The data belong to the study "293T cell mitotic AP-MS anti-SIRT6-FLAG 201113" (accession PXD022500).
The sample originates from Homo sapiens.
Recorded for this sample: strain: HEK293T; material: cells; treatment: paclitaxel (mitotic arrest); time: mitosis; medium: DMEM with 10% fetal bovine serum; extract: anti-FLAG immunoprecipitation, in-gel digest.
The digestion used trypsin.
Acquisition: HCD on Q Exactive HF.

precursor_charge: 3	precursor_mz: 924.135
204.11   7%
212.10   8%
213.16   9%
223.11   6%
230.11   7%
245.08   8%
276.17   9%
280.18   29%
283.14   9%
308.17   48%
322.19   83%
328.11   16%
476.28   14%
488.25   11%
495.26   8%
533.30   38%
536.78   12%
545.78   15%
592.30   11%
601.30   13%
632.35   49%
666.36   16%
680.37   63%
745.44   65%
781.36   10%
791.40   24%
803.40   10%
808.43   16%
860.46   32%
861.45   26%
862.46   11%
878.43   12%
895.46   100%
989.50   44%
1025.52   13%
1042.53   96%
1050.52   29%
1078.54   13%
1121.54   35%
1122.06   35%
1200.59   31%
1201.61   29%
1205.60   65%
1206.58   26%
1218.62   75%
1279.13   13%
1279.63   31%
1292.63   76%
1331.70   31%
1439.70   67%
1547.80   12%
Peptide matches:
  H(cam)LPNLLDETQIFSYFSQFGTVTR, medium, 65%
Measured neutral mass: 2769.383 Da
Peaks accounted for: PN internal = 212.10, TQ internal = 230.11, DE internal = 245.08, y2 = 276.17, a2 = 280.18, b2 = 308.17, y4 = 476.28, b8++ = 495.26, y5 = 533.30, b9-H2O++ = 536.78, b9++ = 545.78, b10-NH3++ = 601.30, b5 = 632.35, b11++ = 666.36, y6 = 680.37, b6 = 745.44, y7-NH3 = 791.40, y7 = 808.43, b7 = 860.46, y8-NH3 = 878.43, y8 = 895.46, b8 = 989.50, y9 = 1042.53, b10-H2O = 1200.59, y10 = 1205.60, b10 = 1218.62, y11 = 1292.63, b11 = 1331.70, y12 = 1439.70, b13-H2O = 1547.80